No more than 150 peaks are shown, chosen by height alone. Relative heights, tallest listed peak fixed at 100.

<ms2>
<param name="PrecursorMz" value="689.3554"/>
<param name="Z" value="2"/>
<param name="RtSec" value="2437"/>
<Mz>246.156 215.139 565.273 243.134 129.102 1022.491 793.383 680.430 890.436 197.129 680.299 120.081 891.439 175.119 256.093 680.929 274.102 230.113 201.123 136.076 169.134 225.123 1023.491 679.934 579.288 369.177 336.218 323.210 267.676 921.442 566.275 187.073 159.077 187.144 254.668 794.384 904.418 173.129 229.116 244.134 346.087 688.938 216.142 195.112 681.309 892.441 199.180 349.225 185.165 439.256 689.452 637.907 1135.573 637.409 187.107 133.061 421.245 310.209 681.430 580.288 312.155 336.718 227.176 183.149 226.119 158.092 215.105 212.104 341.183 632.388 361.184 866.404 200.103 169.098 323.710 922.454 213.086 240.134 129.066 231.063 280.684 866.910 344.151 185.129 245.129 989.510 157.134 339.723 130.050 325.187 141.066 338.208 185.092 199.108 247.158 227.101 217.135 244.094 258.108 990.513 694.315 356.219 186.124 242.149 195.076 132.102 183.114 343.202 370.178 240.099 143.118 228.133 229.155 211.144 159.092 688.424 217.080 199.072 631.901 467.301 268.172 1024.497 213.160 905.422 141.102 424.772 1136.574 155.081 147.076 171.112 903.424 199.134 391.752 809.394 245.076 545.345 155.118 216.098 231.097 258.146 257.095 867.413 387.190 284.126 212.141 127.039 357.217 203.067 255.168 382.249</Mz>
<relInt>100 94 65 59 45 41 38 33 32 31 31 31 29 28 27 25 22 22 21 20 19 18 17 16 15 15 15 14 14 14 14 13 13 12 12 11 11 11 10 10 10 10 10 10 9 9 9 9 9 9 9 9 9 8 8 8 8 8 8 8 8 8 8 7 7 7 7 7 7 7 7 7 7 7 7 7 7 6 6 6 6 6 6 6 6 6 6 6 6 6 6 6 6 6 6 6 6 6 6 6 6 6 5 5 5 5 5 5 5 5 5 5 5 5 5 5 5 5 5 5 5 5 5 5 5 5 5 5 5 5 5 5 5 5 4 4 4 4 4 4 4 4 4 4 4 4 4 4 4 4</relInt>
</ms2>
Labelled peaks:
| m/z | ion |
|---|---|
| 120.081 | F immonium |
| 158.092 | y1-NH3 |
| 159.077 | int DA-CO |
| 175.119 | y1 |
| 187.073 | int DA |
| 199.180 | int LI-CO |
| 201.123 | int LD-CO |
| 212.104 | int TQ-H2O |
| 215.139 | a2 |
| 216.142 | a2 13C |
| 225.123 | b2-H2O |
| 227.176 | int LI |
| 229.116 | int LD |
| 230.113 | int TQ |
| 242.149 | int QL |
| 243.134 | b2 |
| 246.156 | y2 |
| 247.158 | y2 13C |
| 338.208 | b3-H2O |
| 356.219 | b3 |
| 361.184 | y3 |
| 439.256 | b4-H2O |
| 565.273 | y5 |
| 566.275 | y5 13C |
| 680.299 | y6 |
| 681.309 | y6 13C |
| 793.383 | y7 |
| 794.384 | y7 13C |
| 903.424 | y8-H2O |
| 904.418 | y8-NH3 |
| 905.422 | y8-NH3 13C |
| 921.442 | y8 |
| 1022.491 | y9 |
| 1023.491 | y9 13C |
| 1024.497 | y9 13C2 |
| 1135.573 | y10 |
| 1136.574 | y10 13C |
Proposed peptides:
  ELITQLDGFDAR (secure)
Mods: none | Formula: C60H96N16O21 | Precursor mass error: +1.9 ppm | Share of listed intensity explained: 44% | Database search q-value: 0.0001 | Order taken from the database: E1-L2, G8-F9

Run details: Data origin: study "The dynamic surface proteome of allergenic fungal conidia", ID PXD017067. Recorded for this sample: organism: Alternaria alternata; material: resting conidia. The peptides come from proteins digested with trypsin. Run on Q Exactive.